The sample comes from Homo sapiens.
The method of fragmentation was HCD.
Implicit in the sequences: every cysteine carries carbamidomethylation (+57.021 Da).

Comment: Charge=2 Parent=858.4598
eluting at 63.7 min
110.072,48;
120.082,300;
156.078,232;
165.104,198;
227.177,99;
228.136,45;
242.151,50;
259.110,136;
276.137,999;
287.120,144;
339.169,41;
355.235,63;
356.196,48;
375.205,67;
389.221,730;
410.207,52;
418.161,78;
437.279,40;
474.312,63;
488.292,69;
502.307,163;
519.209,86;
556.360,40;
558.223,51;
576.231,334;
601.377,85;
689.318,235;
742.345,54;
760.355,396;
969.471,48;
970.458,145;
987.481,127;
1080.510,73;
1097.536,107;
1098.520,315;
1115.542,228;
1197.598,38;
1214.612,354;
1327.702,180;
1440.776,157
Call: FQLLVQQVALGTMMH - 0.99
Modifications: none
Calculated mass: 1714.8899 Da
Precursor mass error: +8.8 ppm
Bond coverage: 12 of 14
From protein: Elongation factor Ts, mitochondrial (TSFM, P43897)
Protein positions: 134-148
Measured neutral mass: 1714.905 Da
Order not shown by the fragments: F1-Q2, Q7-V8
Annotated peaks: immonium H 110.072, immonium F 120.082, y1 156.078, internal LL 227.177, internal VQ 228.136, internal QL 242.151, b2-17 259.110, b2 276.137, y2 287.120, internal QLL 355.235, internal VQQ 356.196, b3 389.221, y3 418.161, a4 474.312, b4 502.307, y4 519.209, y5-18 558.223, y5 576.231, b5 601.377, y6 689.318, y7-18 742.345, y7 760.355, y9-18 969.471, y9-17 970.458, y9 987.481, y10-18 1097.536, y10-17 1098.520, y10 1115.542, y11 1214.612, y12 1327.702, y13 1440.776